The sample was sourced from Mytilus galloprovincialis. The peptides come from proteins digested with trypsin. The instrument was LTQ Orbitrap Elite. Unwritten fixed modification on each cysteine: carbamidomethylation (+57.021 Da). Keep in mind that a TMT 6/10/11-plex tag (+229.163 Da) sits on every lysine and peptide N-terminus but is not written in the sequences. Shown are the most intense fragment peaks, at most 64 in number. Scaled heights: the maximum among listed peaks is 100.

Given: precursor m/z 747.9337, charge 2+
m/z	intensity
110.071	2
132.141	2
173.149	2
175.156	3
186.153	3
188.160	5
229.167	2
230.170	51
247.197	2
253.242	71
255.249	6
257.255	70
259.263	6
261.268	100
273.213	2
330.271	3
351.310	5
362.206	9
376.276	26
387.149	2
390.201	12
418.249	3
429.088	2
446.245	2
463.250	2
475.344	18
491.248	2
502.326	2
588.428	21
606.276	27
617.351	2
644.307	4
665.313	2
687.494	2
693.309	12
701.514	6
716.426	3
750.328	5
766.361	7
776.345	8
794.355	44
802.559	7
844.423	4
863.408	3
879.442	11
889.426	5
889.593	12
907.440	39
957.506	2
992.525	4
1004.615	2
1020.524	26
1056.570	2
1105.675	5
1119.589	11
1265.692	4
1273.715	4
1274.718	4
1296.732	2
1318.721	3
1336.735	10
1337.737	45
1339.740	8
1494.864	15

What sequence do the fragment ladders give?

The precursor is at m/z 747.9337, its charge is 2+, and its neutral mass is 1493.853 Da.

y series, C-terminal end first, starting from the mass of water plus a proton (19.018):
y1 376.276: +357.258 = K(+229.16)
y2 475.344: +99.068 = V
y3 588.428: +113.084 = L/I
y4 701.514: +113.086 = L/I
y5 802.559: +101.045 = T
y6 889.593: +87.034 = S
y7 1004.615: +115.022 = D
y8 1105.675: +101.060 = T
The last y ion falls 389.19 short of MH+, which corresponds to C(+57.02) with the terminal +229.16

The b series goes from the N-terminus, and its starting value is a proton (1.007):
b1 390.201: +389.194 = C(+57.02) with the terminal +229.16
b2 491.248: +101.047 = T
b3 606.276: +115.028 = D
b4 693.309: +87.033 = S
b5 794.355: +101.046 = T
b6 907.440: +113.085 = L/I
b7 1020.524: +113.084 = L/I
b8 1119.589: +99.065 = V
Last b ion to MH+ minus water: 357.26 = K(+229.16)

matched_peptide = CTDSTIIVK; calculated_mass = 1493.853 Da. The ladders do not distinguish L from I.

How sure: 99%
Assignments:
ion	m/z
tag ion	230.170
a1	362.206
y1	376.276
b1	390.201
a2	463.250
y2	475.344
b2	491.248
y3	588.428
b3	606.276
a4	665.313
b4	693.309
y4	701.514
a5	766.361
b5-H2O	776.345
b5	794.355
y5	802.559
a6	879.442
b6-H2O	889.426
y6	889.593
b6	907.440
a7	992.525
y7	1004.615
b7	1020.524
y8	1105.675
b8	1119.589
prec	1494.864